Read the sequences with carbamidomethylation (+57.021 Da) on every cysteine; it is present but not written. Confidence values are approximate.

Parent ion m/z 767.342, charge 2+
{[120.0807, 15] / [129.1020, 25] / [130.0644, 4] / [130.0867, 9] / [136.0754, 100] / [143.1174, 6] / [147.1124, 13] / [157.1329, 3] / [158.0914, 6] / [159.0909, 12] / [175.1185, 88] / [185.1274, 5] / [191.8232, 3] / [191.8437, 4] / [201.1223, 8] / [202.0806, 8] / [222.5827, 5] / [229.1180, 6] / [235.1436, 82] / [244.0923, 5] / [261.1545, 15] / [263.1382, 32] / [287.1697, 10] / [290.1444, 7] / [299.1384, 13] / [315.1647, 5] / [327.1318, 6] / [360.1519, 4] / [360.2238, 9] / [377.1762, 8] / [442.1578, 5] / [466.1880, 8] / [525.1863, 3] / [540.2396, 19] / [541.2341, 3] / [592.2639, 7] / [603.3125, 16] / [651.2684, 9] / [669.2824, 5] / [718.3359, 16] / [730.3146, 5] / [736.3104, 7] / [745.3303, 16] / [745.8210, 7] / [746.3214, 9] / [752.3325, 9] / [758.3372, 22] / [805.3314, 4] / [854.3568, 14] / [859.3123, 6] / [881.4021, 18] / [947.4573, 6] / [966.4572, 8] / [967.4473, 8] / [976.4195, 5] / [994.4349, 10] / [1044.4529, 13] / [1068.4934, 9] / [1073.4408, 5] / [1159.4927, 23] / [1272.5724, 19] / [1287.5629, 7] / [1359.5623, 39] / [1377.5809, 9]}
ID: SGGIETIANEYSDR plus a sodium ion in place of a proton (+21.982 Da), site not determined
Estimated confidence: very likely
Fragment assignments: 136.0754 [immonium Y], 157.1329 [int IA-CO], 158.0914 [y1-NH3], 175.1185 [y1], 185.1274 [int IA], 202.0806 [b3], 244.0923 [int NE], 287.1697 [a4], 290.1444 [y2], 315.1647 [b4], 360.1519 [y3-NH3], 377.1762 [y3], 466.1880 [b5], 540.2396 [y4], 651.2684 [y5-H2O], 669.2824 [y5], 758.3372 [precursor-H2O++], 854.3568 [y7], 967.4473 [y8], 976.4195 [b10-H2O], 994.4349 [b10], 1068.4934 [y9], 1359.5623 [b13]

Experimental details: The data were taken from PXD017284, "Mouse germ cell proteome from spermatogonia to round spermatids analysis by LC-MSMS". Source species: Mus musculus. Proteins were proteolysed with trypsin. The instrument was Q Exactive HF, and the fragmentation method was HCD.